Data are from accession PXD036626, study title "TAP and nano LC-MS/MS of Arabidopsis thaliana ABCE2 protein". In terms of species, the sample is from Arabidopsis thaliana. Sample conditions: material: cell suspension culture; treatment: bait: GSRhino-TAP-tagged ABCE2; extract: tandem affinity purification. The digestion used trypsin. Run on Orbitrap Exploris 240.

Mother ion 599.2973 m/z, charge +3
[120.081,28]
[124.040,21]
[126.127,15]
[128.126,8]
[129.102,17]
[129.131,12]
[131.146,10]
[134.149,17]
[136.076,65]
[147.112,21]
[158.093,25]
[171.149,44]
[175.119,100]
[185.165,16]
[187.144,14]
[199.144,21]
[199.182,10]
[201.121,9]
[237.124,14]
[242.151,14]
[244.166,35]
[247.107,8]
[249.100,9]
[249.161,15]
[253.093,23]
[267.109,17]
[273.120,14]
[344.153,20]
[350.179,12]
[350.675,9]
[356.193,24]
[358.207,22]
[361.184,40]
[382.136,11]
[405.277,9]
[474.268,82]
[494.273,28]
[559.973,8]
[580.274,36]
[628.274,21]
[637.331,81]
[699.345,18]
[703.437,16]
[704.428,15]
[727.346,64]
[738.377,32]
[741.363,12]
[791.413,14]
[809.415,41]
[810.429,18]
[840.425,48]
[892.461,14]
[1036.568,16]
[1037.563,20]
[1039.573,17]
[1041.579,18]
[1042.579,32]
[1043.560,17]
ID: VVEHDFIM[Oxidation]ATYLADR
Estimated probability: 99%
Molecular formula: C80H122N20O25S; Calculated mass: 1794.8611 Da; Error: +5.0 ppm; Explained intensity: 59%; Backbone bonds with an ion: 10 of 14; Source protein: ABC transporter E family member 2 (ABCE2, Q8LPJ4); Organism: Arabidopsis thaliana; Precursor neutral mass: 1794.870 Da; Termini: one end was not made by the enzyme; Residues whose order the peaks leave open: E3-D5, A13-D14
Peak identities: {"175.119": "y1", "361.184": "y3", "474.268": "y4", "637.331": "y5", "738.377": "y6", "809.415": "y7", "199.144": "b2", "580.274": "b5", "727.346": "b6", "840.425": "b7", "158.093": "y1-NH3", "273.120": "y2-NH3", "344.153": "y3-NH3", "791.413": "y7-H2O", "171.149": "a2", "699.345": "a6", "249.100": "int. EH-H2O", "253.093": "int. HD", "267.109": "int. EH", "382.136": "int. EHD", "120.081": "F immonium", "136.076": "Y immonium"}